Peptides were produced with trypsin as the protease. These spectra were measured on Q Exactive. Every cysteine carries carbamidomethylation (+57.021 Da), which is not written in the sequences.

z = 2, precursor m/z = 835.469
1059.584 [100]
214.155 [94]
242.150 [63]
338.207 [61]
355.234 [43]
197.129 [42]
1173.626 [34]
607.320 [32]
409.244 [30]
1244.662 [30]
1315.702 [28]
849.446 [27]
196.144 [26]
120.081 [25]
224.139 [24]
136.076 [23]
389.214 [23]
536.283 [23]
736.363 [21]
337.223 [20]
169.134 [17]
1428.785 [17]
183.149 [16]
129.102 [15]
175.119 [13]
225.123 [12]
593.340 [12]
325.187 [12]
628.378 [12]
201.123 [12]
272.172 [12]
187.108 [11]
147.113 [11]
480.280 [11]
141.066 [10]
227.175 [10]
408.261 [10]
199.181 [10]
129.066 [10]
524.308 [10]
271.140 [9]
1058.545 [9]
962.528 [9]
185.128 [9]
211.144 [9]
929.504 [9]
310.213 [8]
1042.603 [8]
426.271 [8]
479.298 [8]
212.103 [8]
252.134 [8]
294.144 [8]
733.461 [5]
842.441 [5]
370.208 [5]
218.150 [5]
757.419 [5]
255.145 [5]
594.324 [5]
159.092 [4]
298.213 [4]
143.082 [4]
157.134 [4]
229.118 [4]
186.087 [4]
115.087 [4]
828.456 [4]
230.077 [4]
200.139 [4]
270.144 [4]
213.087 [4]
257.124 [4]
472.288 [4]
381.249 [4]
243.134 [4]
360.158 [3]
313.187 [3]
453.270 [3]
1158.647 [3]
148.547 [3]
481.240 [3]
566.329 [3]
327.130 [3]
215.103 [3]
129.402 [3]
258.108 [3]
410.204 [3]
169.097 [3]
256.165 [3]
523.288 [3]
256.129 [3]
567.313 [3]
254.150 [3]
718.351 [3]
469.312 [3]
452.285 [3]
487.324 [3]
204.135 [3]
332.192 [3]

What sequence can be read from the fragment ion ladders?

For precursor m/z 835.469 and charge 2+: neutral mass 1668.923 Da.

y ions, from the C-terminus, starting at water plus a proton (19.018):
y1 147.113: +128.095 = K
y2 218.150: +71.037 = A
y3 332.192: +114.042 = N
y4 389.214: +57.022 = G
y5 536.283: +147.069 = F
y6 607.320: +71.037 = A
y7 736.363: +129.043 = E
y8 849.446: +113.083 = L/I
y9 962.528: +113.082 = L/I
y10 1059.584: +97.056 = P
y11 1173.626: +114.042 = N
y12 1244.662: +71.036 = A
y13 1315.702: +71.040 = A
y14 1428.785: +113.083 = L/I
Gap from the last y ion to MH+: 241.15 = a gap consistent with L/I + Q

b series | from N-terminus | start H+ (1.007):
b2 242.150: +241.143 = a gap consistent with L/I + Q
b3 355.234: +113.084 = L/I
b4 426.271: +71.037 = A

What the steps support is [241.143 Da]LAANPLLEAFGNAK; they leave the rest open. Any L could be I.

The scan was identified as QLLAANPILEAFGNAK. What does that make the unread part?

241.143 Da is QL, whose residues add up to 241.143.
The whole peptide comes to 1668.920 Da, against 1668.923 measured.

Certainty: 0.99
Annotation:
115.09 → int(AA-CO)
120.08 → F immonium
129.10 → y1-H2O+
143.08 → int(AA)
147.11 → y1+
157.13 → int(LA-CO)
183.15 → int(PI-CO)
185.13 → int(LA)
186.09 → int(AN)
199.18 → int(LL-CO)
200.14 → y2-H2O+
201.12 → y2-NH3+
211.14 → int(PI)
212.10 → int(NP)
214.16 → a2+
218.15 → y2+
224.14 → b2-H2O+
225.12 → b2-NH3+
227.18 → int(LL)
242.15 → b2+
243.13 → int(LE)
256.17 → int(LAA)
257.12 → int(AAN)
298.21 → int(LLA)
325.19 → int(NPI)
332.19 → y3+
337.22 → b3-H2O+
338.21 → b3-NH3+
355.23 → b3+
370.21 → int(LAAN)
389.21 → y4+
408.26 → b4-H2O+
409.24 → b4-NH3+
426.27 → b4+
453.27 → int(PILE)
479.30 → b5-H2O+
480.28 → b5-NH3+
524.31 → int(PILEA)
536.28 → y5+
593.34 → b6-H2O+
594.32 → b6-NH3+
607.32 → y6+
718.35 → y7-H2O+
736.36 → y7+
849.45 → y8+
962.53 → y9+
1059.58 → y10+
1173.63 → y11+
1244.66 → y12+
1315.70 → y13+
1428.79 → y14+